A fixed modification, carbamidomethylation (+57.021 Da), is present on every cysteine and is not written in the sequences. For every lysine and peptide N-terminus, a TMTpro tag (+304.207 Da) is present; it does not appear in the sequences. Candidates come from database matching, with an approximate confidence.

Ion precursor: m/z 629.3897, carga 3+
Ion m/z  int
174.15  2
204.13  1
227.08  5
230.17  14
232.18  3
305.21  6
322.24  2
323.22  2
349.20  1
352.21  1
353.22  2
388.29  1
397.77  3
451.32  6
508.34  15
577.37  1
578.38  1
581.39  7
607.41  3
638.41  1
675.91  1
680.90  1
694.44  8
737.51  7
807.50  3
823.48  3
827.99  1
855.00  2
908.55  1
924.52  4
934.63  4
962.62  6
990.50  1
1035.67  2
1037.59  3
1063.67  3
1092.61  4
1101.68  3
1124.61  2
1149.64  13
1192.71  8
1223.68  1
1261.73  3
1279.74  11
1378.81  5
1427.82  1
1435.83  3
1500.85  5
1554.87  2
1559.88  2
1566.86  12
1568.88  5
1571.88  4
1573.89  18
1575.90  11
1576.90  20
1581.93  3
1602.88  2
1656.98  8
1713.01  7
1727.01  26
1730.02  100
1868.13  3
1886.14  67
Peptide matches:
1. KGPATESVGK: secure, 99%
Modifications: only the fixed ones; Calculated monoisotopic mass: 1885.1454 Da; Share of listed intensity explained: 38%; Bonds covered: 8 of 9; Protein: WD repeat-containing protein 7 (Wdr7, Q9ERH3); Neutral mass: 1885.147 Da
Ion assignments: 305.21 (cleaved tag), 397.77 (b2 2+), 451.32 (y1), 508.34 (y2), 607.41 (y3), 680.90 (b8-H2O 2+), 694.44 (y4), 737.51 (b1), 823.48 (y5), 924.52 (y6), 934.63 (a4), 962.62 (b4), 1035.67 (a5), 1063.67 (b5), 1092.61 (y8), 1149.64 (y9), 1192.71 (b6), 1261.73 (b7-H2O), 1279.74 (b7), 1378.81 (b8), 1435.83 (b9), 1886.14 (parent)

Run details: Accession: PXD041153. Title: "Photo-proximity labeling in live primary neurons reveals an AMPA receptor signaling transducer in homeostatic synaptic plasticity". Taxonomy: Rattus norvegicus. Conditions of this sample: material: primary neurons. Digest: trypsin. Analysis was carried out on Orbitrap Exploris 480. Charge deconvolution was applied to those fragments whose charge was readable.